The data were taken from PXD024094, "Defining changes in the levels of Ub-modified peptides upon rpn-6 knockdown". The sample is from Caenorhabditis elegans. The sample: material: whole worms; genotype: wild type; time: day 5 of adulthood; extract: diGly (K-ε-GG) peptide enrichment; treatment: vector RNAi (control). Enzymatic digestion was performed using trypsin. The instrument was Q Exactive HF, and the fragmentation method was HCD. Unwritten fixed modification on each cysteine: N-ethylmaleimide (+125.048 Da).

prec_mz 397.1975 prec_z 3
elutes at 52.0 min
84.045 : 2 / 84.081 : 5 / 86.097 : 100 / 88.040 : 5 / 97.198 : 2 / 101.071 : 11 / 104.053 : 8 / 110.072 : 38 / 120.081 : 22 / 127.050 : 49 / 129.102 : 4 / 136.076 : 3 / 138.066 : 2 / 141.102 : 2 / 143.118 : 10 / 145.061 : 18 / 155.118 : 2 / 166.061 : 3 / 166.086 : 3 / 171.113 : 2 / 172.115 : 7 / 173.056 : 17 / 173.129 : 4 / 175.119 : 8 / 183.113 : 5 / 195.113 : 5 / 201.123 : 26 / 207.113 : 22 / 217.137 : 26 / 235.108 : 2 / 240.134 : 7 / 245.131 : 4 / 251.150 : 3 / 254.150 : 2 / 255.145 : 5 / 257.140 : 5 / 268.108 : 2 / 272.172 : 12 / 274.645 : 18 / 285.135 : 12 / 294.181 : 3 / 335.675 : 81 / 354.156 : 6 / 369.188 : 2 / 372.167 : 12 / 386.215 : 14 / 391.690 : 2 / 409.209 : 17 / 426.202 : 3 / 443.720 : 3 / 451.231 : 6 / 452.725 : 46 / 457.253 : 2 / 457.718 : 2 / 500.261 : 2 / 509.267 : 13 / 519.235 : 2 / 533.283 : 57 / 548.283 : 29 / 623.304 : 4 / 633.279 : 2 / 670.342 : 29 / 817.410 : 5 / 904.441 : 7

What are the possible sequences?
#1 GDISFHFNPR, probability 99%

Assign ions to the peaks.
175.119 y1
272.172 y2
386.215 y3
533.283 y4
670.342 y5
335.675 y5++
817.410 y6
409.209 y6++
904.441 y7
452.725 y7++
509.267 y8++
173.056 b2
255.145 y2-NH3
369.188 y3-NH3
443.720 y7-H2O++
500.261 y8-H2O++
145.061 a2
173.129 int(IS-CO)
183.113 int(IS-H2O)
201.123 int(IS)
207.113 int(SF-CO)
235.108 int(SF)
257.140 int(FH-CO)
285.135 int(FH)
354.156 int(SFH-H2O)
372.167 int(SFH)
519.235 int(SFHF)
86.097 imm L/I
88.040 imm D
110.072 imm H
120.081 imm F